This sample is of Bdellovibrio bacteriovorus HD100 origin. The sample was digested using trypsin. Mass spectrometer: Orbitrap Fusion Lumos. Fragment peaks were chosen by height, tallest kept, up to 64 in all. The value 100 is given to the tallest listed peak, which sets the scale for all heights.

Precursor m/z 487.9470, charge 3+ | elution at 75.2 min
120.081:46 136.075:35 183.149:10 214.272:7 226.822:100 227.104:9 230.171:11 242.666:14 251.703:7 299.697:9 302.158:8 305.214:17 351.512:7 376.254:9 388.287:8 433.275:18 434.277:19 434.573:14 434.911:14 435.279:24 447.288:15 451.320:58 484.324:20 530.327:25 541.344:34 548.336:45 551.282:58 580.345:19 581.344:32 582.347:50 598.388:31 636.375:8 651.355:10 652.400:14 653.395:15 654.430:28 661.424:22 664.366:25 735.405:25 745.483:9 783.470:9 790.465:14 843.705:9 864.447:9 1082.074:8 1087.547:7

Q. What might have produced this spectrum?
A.
  [+304.2071]-MDLAEFK[+304.2071]: 90%
  [+304.2071]-MDIAEFK[+304.2071]: 5%

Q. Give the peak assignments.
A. 451.32 y1; 598.39 y2; 299.70 y2++; 551.28 b2; 664.37 b3; 735.41 b4; 864.45 b5; 636.38 a3; 120.08 imm(F); 305.21 cleaved tag

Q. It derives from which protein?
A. Uncharacterized protein (Bd2744, Q6MJM8), residues 383 to 389.